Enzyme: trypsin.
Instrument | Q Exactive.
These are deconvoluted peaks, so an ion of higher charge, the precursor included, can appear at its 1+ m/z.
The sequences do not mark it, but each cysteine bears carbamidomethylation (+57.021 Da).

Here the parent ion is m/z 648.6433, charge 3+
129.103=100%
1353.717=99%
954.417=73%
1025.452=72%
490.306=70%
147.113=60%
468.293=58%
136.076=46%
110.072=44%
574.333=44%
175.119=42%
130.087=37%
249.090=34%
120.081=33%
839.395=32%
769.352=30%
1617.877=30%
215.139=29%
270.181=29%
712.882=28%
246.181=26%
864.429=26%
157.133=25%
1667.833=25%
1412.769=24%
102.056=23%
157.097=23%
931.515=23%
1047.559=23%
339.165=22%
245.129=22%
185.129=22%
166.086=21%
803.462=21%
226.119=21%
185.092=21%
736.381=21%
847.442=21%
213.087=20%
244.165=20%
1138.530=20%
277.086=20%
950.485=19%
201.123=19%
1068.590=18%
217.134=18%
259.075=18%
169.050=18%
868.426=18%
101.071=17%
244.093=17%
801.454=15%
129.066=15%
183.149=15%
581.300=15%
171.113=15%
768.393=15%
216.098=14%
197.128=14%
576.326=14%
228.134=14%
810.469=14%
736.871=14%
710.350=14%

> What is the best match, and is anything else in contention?
M[Oxidation]EDQAPSTHNVEVPFVK, 0.99

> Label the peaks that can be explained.
101.071 immonium Q; 102.056 immonium E; 110.072 immonium H; 120.081 immonium F; 129.103 y1-H2O; 130.087 y1-NH3; 147.113 y1; 197.128 y3(2+); 213.087 b2-CH4SO; 246.181 y2; 249.090 a2; 259.075 b2-H2O; 277.086 b2; 490.306 y4; 712.882 y13(2+); 768.393 y14-NH3(2+); 931.515 y8; 1068.590 y9; 1353.717 y12; 1667.833 y15

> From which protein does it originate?
Eukaryotic translation initiation factor 5A (eIF5A, Q387H6), residues 71 to 87.

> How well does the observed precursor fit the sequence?
Calculation gives m/z 648.6438, hence an error of -0.7 ppm.